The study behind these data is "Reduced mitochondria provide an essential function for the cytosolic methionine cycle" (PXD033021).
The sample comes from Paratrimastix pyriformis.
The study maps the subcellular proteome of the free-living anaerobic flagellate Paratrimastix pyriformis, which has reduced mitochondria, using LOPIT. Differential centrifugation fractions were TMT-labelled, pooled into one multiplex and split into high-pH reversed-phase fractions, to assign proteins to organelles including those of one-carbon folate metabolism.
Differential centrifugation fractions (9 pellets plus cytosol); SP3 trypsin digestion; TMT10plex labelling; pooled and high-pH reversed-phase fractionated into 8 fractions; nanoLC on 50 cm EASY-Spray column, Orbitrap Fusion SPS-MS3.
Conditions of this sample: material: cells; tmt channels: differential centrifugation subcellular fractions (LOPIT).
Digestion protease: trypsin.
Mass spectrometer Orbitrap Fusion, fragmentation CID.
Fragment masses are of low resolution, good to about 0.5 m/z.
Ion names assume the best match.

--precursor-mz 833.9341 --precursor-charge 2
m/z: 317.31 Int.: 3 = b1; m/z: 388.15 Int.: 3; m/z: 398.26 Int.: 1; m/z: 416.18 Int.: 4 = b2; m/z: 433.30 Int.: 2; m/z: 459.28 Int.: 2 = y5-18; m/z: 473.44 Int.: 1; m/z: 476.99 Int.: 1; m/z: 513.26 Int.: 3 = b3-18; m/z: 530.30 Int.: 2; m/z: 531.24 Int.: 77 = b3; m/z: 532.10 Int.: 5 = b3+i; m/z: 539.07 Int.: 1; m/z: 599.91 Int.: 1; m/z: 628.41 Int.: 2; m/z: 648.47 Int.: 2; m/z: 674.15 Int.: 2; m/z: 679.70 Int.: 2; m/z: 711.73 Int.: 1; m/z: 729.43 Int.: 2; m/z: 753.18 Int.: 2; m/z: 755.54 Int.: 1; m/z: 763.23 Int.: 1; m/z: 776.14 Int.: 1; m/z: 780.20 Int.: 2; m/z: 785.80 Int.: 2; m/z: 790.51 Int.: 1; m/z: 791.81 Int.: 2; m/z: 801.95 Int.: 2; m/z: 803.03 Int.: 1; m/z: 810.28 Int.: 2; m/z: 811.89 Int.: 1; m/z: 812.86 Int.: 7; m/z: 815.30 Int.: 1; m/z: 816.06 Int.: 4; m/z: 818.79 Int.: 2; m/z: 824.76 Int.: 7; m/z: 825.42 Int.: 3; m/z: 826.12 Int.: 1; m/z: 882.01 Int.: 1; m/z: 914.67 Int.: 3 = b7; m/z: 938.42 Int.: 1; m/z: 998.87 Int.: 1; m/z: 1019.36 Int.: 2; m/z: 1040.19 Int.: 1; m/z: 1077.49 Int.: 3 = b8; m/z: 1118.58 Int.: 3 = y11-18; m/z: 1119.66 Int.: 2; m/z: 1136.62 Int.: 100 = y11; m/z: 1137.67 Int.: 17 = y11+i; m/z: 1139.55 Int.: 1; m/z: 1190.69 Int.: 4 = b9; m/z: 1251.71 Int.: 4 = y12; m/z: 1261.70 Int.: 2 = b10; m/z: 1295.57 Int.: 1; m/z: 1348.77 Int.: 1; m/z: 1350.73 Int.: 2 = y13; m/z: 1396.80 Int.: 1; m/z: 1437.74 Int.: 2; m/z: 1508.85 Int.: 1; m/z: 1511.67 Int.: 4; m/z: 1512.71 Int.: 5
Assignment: [TMT6plex]-SVDPTGQYIASGSR (confidence 99%)
PTMs: a TMT 6/10/11-plex tag on the N-terminus
Chemical formula: C68[13C]4H116N19[15N]O25
Calculated mass: 1665.8525 Da
Mass error: +0.7 ppm
Explained intensity: 72%
Source protein: Ribosome biogenesis protein BOP1 (PAPYR_6258, A0ABQ8UIA5)
Position in protein: 253-266
Measured neutral mass: 1665.854 Da
Cleavage: one end was not made by the enzyme
Stretches of unproven order: P4-Q7, S11-R14